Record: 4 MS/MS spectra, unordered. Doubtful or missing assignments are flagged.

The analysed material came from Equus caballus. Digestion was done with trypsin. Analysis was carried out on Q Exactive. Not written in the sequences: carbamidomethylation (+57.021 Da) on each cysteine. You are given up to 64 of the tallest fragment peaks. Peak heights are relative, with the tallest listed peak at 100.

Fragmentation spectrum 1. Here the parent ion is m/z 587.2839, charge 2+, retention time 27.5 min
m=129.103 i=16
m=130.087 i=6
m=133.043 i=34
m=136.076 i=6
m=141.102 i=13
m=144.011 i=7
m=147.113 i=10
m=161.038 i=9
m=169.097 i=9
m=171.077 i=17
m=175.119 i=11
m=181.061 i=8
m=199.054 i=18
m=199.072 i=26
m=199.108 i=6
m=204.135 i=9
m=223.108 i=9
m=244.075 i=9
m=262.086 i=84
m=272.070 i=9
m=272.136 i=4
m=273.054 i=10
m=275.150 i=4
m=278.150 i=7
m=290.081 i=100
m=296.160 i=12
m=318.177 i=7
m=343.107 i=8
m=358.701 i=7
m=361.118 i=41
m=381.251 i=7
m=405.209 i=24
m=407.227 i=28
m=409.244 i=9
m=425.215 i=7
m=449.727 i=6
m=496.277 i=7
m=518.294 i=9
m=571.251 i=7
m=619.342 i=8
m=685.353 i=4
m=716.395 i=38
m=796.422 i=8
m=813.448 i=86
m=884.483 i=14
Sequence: CEAPPTISNGK, probability 99%
Mods: only the fixed ones; Mass error: +3.1 ppm; Order not fixed by the main ion series: C1-E2
Ions assigned:
m=129.103 i=16 [y(1)-H2O]
m=130.087 i=6 [y(1)-NH3]
m=133.043 i=34 [a(1)]
m=136.076 i=6 [?]
m=141.102 i=13 [internal AP-CO]
m=144.011 i=7 [?]
m=147.113 i=10 [y(1)]
m=161.038 i=9 [?]
m=169.097 i=9 [internal AP]
m=171.077 i=17 [?]
m=175.119 i=11 [?]
m=181.061 i=8 [?]
m=199.054 i=18 [?]
m=199.072 i=26 [?]
m=199.108 i=6 [internal PT]
m=204.135 i=9 [y(2)]
m=223.108 i=9 [?]
m=244.075 i=9 [?]
m=262.086 i=84 [a(2)]
m=272.070 i=9 [b(2)-H2O]
m=272.136 i=4 [?]
m=273.054 i=10 [?]
m=275.150 i=4 [?]
m=278.150 i=7 [internal PPT-H2O]
m=290.081 i=100 [b(2)]
m=296.160 i=12 [internal PPT]
m=318.177 i=7 [y(3)]
m=343.107 i=8 [b(3)-H2O]
m=358.701 i=7 [y(7)++]
m=361.118 i=41 [b(3)]
m=381.251 i=7 [?]
m=405.209 i=24 [y(4)]
m=407.227 i=28 [y(8)++]
m=409.244 i=9 [internal PPTI]
m=425.215 i=7 [?]
m=449.727 i=6 [?]
m=496.277 i=7 [internal PPTIS]
m=518.294 i=9 [y(5)]
m=571.251 i=7 [?]
m=619.342 i=8 [y(6)]
m=685.353 i=4 [?]
m=716.395 i=38 [y(7)]
m=796.422 i=8 [y(8)-NH3]
m=813.448 i=86 [y(8)]
m=884.483 i=14 [y(9)]

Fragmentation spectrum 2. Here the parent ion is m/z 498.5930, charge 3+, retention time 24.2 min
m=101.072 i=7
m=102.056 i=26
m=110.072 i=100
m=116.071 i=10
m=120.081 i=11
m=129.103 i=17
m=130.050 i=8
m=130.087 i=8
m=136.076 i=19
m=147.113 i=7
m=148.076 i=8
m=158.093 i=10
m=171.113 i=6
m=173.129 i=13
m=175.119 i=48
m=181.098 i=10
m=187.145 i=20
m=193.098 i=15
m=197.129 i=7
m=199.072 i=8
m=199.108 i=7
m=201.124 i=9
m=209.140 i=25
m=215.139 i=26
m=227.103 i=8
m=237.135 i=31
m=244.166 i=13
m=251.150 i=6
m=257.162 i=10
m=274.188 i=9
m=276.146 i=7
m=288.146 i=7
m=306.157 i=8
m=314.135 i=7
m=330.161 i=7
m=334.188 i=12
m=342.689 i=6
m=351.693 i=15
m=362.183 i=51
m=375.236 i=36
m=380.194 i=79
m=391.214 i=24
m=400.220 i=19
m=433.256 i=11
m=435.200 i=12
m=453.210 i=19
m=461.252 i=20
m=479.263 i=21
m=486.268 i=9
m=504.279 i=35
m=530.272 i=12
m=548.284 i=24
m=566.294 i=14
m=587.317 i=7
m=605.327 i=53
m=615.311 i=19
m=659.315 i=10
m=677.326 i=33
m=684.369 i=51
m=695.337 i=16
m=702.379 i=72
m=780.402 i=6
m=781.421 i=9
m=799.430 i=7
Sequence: EIHVSEPPTETVR, probability 99%
Mods: none; Mass error: +3.3 ppm; Order not fixed by the main ion series: E1-H3
Ions assigned:
m=101.072 i=7 [?]
m=102.056 i=26 [a(1)]
m=110.072 i=100 [Imm-H]
m=116.071 i=10 [?]
m=120.081 i=11 [?]
m=129.103 i=17 [?]
m=130.050 i=8 [?]
m=130.087 i=8 [?]
m=136.076 i=19 [?]
m=147.113 i=7 [?]
m=148.076 i=8 [?]
m=158.093 i=10 [y(1)-NH3]
m=171.113 i=6 [internal PT-CO]
m=173.129 i=13 [internal TV-CO]
m=175.119 i=48 [y(1)]
m=181.098 i=10 [internal PT-H2O]
m=187.145 i=20 [?]
m=193.098 i=15 [?]
m=197.129 i=7 [?]
m=199.072 i=8 [?]
m=199.108 i=7 [internal PT]
m=201.124 i=9 [internal TV]
m=209.140 i=25 [internal HV-CO]
m=215.139 i=26 [a(2)]
m=227.103 i=8 [internal EP]
m=237.135 i=31 [internal HV]
m=244.166 i=13 [?]
m=251.150 i=6 [internal IH]
m=257.162 i=10 [y(2)-NH3]
m=274.188 i=9 [y(2)]
m=276.146 i=7 [?]
m=288.146 i=7 [?]
m=306.157 i=8 [?]
m=314.135 i=7 [internal SEP]
m=330.161 i=7 [?]
m=334.188 i=12 [?]
m=342.689 i=6 [y(6)-H2O++]
m=351.693 i=15 [y(6)++]
m=362.183 i=51 [b(3)-H2O]
m=375.236 i=36 [y(3)]
m=380.194 i=79 [b(3)]
m=391.214 i=24 [y(7)-H2O++]
m=400.220 i=19 [y(7)++]
m=433.256 i=11 [?]
m=435.200 i=12 [?]
m=453.210 i=19 [internal HVSE]
m=461.252 i=20 [b(4)-H2O]
m=479.263 i=21 [b(4)]
m=486.268 i=9 [y(4)-H2O]
m=504.279 i=35 [y(4)]
m=530.272 i=12 [?]
m=548.284 i=24 [b(5)-H2O]
m=566.294 i=14 [b(5)]
m=587.317 i=7 [y(5)-H2O]
m=605.327 i=53 [y(5)]
m=615.311 i=19 [?]
m=659.315 i=10 [?]
m=677.326 i=33 [b(6)-H2O]
m=684.369 i=51 [y(6)-H2O]
m=695.337 i=16 [b(6)]
m=702.379 i=72 [y(6)]
m=780.402 i=6 [?]
m=781.421 i=9 [y(7)-H2O]
m=799.430 i=7 [y(7)]

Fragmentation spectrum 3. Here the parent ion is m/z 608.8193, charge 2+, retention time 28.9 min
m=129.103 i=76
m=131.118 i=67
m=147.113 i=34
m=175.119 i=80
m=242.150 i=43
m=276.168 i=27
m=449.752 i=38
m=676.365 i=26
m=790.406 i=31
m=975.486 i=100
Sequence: LQGQNSALETR, probability 99%
Mods: none; Mass error: +2.7 ppm; Order not fixed by the main ion series: L1-Q2, G3-Q4, S6-E9
Ions assigned:
m=129.103 i=76 [?]
m=131.118 i=67 [?]
m=147.113 i=34 [?]
m=175.119 i=80 [y(1)]
m=242.150 i=43 [b(2)]
m=276.168 i=27 [y(2)]
m=449.752 i=38 [?]
m=676.365 i=26 [y(6)]
m=790.406 i=31 [y(7)]
m=975.486 i=100 [y(9)]

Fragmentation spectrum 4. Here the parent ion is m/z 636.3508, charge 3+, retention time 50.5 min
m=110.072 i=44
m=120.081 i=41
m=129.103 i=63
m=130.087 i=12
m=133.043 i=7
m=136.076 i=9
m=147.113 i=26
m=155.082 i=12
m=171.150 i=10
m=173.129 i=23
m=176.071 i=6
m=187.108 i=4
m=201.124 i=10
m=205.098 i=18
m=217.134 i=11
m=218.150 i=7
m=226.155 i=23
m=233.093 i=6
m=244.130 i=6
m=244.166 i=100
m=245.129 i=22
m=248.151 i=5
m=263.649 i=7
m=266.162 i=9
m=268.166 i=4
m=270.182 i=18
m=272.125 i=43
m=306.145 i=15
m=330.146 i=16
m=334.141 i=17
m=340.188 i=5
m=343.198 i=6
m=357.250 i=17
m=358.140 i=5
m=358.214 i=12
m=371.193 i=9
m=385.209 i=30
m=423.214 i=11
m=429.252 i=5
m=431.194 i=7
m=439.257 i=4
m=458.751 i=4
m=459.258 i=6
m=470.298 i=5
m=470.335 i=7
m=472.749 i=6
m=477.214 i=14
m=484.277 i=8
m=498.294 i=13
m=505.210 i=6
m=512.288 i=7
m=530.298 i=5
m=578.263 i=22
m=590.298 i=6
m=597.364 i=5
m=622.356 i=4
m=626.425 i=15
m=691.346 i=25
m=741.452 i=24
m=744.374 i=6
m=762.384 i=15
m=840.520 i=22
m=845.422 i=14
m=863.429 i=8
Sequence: no peptide assigned